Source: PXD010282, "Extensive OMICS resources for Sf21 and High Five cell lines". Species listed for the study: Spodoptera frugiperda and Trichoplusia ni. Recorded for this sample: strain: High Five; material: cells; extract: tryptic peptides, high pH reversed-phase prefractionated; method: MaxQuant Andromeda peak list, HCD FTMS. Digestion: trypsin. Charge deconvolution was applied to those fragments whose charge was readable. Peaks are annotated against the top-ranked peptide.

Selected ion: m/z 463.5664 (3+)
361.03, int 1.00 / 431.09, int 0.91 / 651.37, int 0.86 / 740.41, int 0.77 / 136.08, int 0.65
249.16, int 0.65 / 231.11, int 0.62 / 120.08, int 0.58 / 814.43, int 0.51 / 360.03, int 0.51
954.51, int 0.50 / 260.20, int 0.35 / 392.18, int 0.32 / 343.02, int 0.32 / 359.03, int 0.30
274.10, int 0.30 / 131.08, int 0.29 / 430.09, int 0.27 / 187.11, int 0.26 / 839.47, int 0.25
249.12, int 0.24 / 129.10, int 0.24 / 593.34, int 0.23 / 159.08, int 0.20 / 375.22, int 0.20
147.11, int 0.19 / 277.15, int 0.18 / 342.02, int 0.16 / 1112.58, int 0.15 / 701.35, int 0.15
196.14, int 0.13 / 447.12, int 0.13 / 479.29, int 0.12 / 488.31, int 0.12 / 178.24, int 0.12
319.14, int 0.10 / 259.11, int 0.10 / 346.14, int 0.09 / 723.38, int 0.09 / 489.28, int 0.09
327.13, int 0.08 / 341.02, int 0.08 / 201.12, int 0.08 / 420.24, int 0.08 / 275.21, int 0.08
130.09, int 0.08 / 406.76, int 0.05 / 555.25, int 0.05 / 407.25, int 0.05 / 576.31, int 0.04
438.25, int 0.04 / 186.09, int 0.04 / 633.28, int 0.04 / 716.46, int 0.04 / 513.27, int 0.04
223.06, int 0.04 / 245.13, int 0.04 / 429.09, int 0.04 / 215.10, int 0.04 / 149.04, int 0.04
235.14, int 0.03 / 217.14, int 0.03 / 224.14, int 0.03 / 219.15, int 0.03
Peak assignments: 120.08 (immonium F), 129.10 (y1-H2O), 130.09 (y1-NH3), 147.11 (y1), 249.12 (a2), 259.11 (b2-H2O), 274.10 (internal-SAD), 275.21 (y2), 319.14 (internal-FNG), 346.14 (b3-H2O), 420.24 (y7(2+)), 479.29 (y4), 513.27 (y9(2+)), 576.31 (y5-NH3), 593.34 (y5), 723.38 (y6-NH3), 740.41 (y6), 839.47 (y7), 954.51 (y8), 1112.58 (y10)
What it could be:
#1 EFSADVFNGFKK	confident
Molecular formula: C65H93N15O19
Monoisotopic mass: 1387.6772 Da
Share of listed intensity explained: 30%
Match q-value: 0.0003
Protein: Epoxide hydrolase (LOC113501469, A0A7E5WDC0)